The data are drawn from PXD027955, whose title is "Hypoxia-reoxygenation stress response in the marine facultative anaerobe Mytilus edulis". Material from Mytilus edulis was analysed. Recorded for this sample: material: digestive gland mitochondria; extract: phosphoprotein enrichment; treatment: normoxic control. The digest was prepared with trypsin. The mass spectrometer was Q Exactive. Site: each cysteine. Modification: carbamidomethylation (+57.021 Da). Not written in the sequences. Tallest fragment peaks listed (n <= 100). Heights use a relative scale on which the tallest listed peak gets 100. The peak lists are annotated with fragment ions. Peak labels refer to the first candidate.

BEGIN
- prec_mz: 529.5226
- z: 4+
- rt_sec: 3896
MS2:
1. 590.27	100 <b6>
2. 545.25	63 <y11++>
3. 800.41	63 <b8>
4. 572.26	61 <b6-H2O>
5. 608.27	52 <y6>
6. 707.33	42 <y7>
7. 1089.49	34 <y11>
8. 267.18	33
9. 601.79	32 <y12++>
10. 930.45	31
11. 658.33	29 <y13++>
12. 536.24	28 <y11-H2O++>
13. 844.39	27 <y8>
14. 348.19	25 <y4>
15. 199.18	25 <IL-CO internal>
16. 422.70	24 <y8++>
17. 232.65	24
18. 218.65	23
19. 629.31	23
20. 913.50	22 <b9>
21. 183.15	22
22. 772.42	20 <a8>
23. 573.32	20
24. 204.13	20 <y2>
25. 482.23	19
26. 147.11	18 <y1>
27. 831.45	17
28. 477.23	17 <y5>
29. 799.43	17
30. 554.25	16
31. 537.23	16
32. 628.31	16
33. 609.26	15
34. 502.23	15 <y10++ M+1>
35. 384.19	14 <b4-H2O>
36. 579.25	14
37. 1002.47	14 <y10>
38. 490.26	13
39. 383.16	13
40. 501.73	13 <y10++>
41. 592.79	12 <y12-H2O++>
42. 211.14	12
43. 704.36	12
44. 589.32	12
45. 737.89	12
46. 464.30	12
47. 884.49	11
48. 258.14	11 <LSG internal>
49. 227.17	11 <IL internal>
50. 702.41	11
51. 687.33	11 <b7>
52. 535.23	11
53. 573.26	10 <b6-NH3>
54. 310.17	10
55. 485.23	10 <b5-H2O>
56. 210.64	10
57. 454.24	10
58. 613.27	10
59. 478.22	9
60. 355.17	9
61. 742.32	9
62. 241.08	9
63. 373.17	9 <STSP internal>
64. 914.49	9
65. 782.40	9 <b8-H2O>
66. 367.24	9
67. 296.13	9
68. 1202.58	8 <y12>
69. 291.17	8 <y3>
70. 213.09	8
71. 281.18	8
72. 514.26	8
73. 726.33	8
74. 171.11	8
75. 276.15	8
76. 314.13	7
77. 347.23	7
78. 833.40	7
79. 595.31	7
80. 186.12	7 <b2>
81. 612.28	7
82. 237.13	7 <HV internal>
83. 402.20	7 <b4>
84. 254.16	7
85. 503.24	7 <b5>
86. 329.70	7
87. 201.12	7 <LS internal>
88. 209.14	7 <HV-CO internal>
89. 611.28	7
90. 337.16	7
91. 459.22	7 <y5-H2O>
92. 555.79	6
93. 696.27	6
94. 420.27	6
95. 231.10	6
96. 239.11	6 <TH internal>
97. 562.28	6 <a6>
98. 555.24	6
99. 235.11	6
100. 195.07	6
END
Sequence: KGESTSPILLSGTHVMEGSGK
Estimated confidence: confident
Elemental formula: C89H151N25O32S; Monoisotopic mass: 2114.0678 Da; Mass error: -3.1 ppm; Matched intensity: 57%; Bonds covered: 17 of 20; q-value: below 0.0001; From protein: Calcium-transporting ATPase (MEDL_42042, A0A8S3TCB2); Residues: 237-257; Species: Mytilus edulis
Apparently also in the isolation window: LPRPPPPEMPESLK [z=3] - 211.14 = b2 | 347.23 = y3 | 367.24 = b3 | 573.32 = y5 | 704.36 = y6 | 833.40 = y7 | 884.49 = b8 | 930.45 = y8